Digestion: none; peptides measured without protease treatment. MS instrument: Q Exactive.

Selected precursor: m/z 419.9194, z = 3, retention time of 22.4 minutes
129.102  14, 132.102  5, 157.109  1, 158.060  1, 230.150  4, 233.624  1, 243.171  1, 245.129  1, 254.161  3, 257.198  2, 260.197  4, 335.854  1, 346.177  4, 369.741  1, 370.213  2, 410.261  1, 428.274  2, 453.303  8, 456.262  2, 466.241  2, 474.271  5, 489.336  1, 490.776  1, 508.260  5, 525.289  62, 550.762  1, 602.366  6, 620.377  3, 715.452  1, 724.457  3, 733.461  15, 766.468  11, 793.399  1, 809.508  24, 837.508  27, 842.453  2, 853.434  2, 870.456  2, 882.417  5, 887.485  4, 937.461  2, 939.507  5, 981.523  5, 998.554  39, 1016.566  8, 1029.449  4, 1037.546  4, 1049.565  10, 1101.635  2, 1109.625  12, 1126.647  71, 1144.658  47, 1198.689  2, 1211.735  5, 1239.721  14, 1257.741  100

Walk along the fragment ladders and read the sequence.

From precursor m/z 419.9194 and charge 3+, the neutral mass comes to 1256.736 Da.

Here is the y series, read from the C-terminus and starting from water plus a proton (19.018):
y1 132.102: +113.084 = L/I
y2 260.197: +128.095 = K
y4 489.336: +229.139 = perhaps K + T (order unknown)
y6 733.461: +244.125 = perhaps F + P, or L/I + M (order unknown)
y ion 1101.635: +368.174 = an unread stretch
MH+ - last y ion: 156.11 = R

b ions: N-terminus first, starting mass one proton (1.007):
b2 254.161: +253.154 = perhaps P + R (order unknown)
b3 410.261: +156.100 = R
b4 525.289: +115.028 = D
b ion 870.456: +345.167 = an unread stretch
b ion 998.554: +128.098 = K
b ion 1126.647: +128.093 = K
MH+ less water exceeds the last b ion by 113.09, corresponding to L/I

Between the cleavages of b 254.161 and y 1101.635, by the precursor mass: 97.05 = P
Between the cleavages of b 870.456 and y 489.336, by the precursor mass: 101.04 = T

These singly charged ions give only part of the sequence: RPRD<gap 244.125>TKKL. L is written for L/I.

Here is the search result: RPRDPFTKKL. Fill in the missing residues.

PF accounts for the 244.125 gap (calc. 244.121).
Total: 1256.735 Da calculated, 1256.736 Da from the precursor.

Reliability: 0.99
Assigned peaks:
132.102: y1 +L
260.197: y2 +K
489.336: y4 +TK
733.461: y6 +PF
1101.635: y9 +PRD
254.161: b2 +RP
410.261: b3 +R
525.289: b4 +D
870.456: b7 +PFT
998.554: b8 +K
1126.647: b9 +K
243.171: y2-NH3
715.452: y6-H2O
508.260: b4-NH3
853.434: b7-NH3
981.523: b8-NH3
490.776: b8-H2O++
1109.625: b9-NH3
1257.741: p
230.150: internal-TK
245.129: internal-PF
257.198: internal-KK
346.177: internal-PFT
466.241: internal-PRDP
474.271: internal-PFTK
602.366: internal-PFTKK